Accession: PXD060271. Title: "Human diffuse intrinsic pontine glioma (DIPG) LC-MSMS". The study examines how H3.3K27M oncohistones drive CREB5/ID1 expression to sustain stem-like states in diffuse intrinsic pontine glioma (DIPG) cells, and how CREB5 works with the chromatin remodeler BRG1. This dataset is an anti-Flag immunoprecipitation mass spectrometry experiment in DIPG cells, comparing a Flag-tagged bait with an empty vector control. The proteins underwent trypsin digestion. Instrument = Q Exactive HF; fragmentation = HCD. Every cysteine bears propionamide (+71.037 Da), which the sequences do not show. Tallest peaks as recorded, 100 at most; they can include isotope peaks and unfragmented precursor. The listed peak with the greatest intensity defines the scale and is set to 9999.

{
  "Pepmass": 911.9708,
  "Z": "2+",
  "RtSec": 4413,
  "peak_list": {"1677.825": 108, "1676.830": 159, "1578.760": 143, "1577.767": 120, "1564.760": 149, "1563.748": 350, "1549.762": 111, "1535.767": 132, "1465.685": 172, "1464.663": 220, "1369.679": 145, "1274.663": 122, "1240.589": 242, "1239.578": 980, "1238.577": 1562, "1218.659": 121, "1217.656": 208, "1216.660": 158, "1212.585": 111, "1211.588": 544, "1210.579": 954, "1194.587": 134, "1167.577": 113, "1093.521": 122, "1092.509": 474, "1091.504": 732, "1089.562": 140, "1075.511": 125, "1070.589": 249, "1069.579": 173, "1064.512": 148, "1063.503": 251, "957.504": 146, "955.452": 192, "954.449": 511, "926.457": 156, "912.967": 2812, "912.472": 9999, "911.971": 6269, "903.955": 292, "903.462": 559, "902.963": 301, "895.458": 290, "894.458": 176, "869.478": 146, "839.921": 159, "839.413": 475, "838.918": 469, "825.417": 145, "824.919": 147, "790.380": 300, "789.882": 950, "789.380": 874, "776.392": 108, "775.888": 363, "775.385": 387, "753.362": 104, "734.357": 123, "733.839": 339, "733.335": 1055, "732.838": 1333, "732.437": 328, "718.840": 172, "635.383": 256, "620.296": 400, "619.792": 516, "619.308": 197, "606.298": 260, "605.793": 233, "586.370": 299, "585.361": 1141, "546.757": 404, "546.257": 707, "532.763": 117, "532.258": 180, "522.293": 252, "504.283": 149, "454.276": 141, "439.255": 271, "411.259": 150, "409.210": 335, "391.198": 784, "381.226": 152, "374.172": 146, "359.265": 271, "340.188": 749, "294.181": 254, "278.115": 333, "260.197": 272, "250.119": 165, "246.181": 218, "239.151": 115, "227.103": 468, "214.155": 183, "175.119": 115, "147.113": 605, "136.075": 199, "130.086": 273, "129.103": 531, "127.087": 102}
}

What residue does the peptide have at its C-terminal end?
K (lysine).

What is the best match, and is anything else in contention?
VREWYGYHFPELVK
Confidence: 99%

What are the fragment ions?
147.113 is y1, 246.181 is y2, 359.265 is y3, 585.361 is y5, 732.437 is y6, 869.478 is y7, 1089.562 is y9, 734.357 is b5, 954.449 is b7, 1091.504 is b8, 546.257 is b8++, 1238.577 is b9, 619.792 is b9++, 1464.663 is b11, 732.838 is b11++, 1577.767 is b12, 789.380 is b12++, 1676.830 is b13, 838.918 is b13++, 129.103 is y1-H2O, 130.086 is y1-NH3, 1549.762 is y12-H2O, 775.385 is y12-H2O++, 239.151 is b2-NH3, 926.457 is a7, 1210.579 is a9, 902.963 is precursor-H2O++, 903.462 is precursor-NH3++, 911.971 is precursor++, 227.103 is internal PE, 340.188 is internal PEL, 374.172 is internal FPE, 439.255 is internal PELV, 136.075 is Imm-Y, 546.757 is b8++ M+1, 586.370 is y5 M+1, 620.296 is b9++ M+1, 733.335 is b11++ M+1, 733.839 is b11++ M+2, 775.888 is y12-H2O++ M+1, 776.392 is y12-H2O++ M+2, 789.882 is b12++ M+1, 790.380 is b12++ M+2, 839.413 is b13++ M+1, 839.921 is b13++ M+2, 912.472 is precursor++ M+1, 912.967 is precursor++ M+2, 955.452 is b7 M+1, 1092.509 is b8 M+1, 1093.521 is b8 M+2, 1211.588 is a9 M+1, 1212.585 is a9 M+2, 1239.578 is b9 M+1, 1240.589 is b9 M+2, 1578.760 is b12 M+1, 1677.825 is b13 M+1

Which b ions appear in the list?
b5, b7, b8, b9, b11, b12 and b13.

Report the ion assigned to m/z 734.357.
Ion b5 is the peak at m/z 734.357: the first 5 residues (VREWY), charge 1+.

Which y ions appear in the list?
y1, y2, y3, y5, y6, y7 and y9.